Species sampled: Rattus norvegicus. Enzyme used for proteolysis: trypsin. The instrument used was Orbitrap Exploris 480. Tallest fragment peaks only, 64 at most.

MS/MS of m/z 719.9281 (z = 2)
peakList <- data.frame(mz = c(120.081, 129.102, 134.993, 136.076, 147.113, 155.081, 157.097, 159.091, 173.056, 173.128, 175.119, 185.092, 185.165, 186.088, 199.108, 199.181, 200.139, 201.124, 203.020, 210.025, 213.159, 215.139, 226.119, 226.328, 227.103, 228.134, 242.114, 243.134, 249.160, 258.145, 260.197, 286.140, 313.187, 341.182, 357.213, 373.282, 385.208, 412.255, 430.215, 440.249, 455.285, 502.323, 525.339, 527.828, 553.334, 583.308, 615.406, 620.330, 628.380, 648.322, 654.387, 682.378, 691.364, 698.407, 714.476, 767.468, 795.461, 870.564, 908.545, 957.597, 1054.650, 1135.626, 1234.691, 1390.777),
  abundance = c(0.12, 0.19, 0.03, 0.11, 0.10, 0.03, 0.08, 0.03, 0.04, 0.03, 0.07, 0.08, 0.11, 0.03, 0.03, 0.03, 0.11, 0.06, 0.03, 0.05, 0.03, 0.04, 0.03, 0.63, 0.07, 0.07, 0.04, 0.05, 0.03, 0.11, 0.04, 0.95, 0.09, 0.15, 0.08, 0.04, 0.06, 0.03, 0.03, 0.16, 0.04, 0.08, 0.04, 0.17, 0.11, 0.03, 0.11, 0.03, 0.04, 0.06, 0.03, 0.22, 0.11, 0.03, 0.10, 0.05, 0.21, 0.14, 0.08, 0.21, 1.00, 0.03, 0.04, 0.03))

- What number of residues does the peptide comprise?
  Residue count: 14.

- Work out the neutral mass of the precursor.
  1437.842 Da, where the mass equals 2 times (m/z − 1.00728).

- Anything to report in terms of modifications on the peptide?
  None to report.

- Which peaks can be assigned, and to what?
  y1 at 147.113, y2 at 260.197, y3 at 373.282, y4 at 502.323, y5 at 615.406, y6 at 714.476, y8 at 870.564, y9 at 957.597, y10 at 1054.650, y10^2 at 527.828, b2 at 173.056, b3 at 286.140, b4 at 385.208, y1-H2O at 129.102, a3 at 258.145, a4 at 357.213, int. GV at 157.097, int. PS at 185.092, int. LV-CO at 185.165, int. LV at 213.159, int. LE-CO at 215.139, int. PSG at 242.114, int. LE at 243.134, int. VPSG at 341.182, int. PSGVV at 440.249, int. VLEL at 455.285, int. PSGVVL at 553.334

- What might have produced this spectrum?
  GDLVPSGVVLELLK, probability 0.99

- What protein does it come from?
  Adenylate kinase 5 (Ak5, A0A8I6GL77), residues 488 to 501.